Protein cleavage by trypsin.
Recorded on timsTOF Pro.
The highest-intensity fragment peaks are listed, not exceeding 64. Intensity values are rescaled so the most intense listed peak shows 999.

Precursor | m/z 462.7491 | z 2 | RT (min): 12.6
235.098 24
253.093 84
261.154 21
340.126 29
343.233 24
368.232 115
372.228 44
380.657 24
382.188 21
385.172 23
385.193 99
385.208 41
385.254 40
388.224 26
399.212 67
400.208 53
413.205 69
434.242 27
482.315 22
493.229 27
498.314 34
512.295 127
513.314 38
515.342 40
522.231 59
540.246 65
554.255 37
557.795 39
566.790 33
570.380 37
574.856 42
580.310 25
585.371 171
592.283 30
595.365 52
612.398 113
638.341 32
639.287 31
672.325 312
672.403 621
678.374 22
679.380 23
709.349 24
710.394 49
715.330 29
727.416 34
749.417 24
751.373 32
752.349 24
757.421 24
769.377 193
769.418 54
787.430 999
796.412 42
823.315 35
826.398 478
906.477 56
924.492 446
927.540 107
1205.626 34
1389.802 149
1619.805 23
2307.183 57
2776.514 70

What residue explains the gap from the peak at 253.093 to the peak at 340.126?
The peaks are 87.033 apart, matching serine (S) with residue mass 87.032.

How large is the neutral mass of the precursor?
The calculation (m/z − 1.00728) × 2 returns 923.484 Da.

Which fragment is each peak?
385.254 y3, 585.371 y5, 672.403 y6, 787.430 y7, 253.093 b2, 340.126 b3, 540.246 b5, 368.232 y3-NH3, 769.418 y7-H2O, 522.231 b5-H2O, 924.492 prec, 385.208 internal SSLP

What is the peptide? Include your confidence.
HDSSLPIR 95%

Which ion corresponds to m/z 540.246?
The ion b5 gives the peak at m/z 540.246; it corresponds to the first 5 residues (HDSSL), charge 1+.

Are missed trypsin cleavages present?
The peptide contains none.

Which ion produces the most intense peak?
Ion: y7. m/z: 787.430. Corresponds to the last 7 residues (DSSLPIR), charge 1+.

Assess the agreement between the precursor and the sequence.
theoretical_mz=462.7485; error=+1.3 ppm.